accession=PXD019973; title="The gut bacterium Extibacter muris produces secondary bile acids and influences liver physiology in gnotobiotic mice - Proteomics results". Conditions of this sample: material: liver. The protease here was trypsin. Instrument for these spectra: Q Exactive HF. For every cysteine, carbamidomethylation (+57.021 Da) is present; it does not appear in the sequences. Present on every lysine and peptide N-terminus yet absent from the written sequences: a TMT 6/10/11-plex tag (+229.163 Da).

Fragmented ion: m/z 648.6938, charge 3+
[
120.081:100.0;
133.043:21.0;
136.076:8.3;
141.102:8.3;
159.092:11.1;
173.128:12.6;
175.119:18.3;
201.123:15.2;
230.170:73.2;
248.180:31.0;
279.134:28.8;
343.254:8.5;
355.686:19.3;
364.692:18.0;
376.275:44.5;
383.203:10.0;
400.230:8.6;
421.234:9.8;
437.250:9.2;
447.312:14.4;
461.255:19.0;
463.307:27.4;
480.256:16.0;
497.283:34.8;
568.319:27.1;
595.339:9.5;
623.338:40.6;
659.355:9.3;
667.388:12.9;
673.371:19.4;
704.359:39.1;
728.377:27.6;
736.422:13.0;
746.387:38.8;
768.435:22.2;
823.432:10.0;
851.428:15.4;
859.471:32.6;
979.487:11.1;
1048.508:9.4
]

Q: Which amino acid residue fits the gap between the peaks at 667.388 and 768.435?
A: Difference 101.047, in line with threonine (T) (residue mass 101.048).

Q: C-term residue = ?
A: Arginine, symbol R.

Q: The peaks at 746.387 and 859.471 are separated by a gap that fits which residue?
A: The peaks are 113.084 apart, matching leucine or isoleucine (L/I) with residue mass 113.084.

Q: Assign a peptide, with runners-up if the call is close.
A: SSGPTSLFAVTVAPPGAR
P(correct): 99%

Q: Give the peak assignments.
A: 175.119 -> y1 | 400.230 -> y4 | 497.283 -> y5 | 568.319 -> y6 | 667.388 -> y7 | 768.435 -> y8 | 461.255 -> b3 | 659.355 -> b5 | 746.387 -> b6 | 859.471 -> b7 | 383.203 -> y4-NH3 | 480.256 -> y5-NH3 | 728.377 -> b6-H2O | 173.128 -> internal SL-CO | 201.123 -> internal SL | 120.081 -> Imm-F | 230.170 -> intact tag

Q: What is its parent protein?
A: Heterogeneous nuclear ribonucleoprotein U (Hnrnpu, Q8VEK3), residues 182 to 199.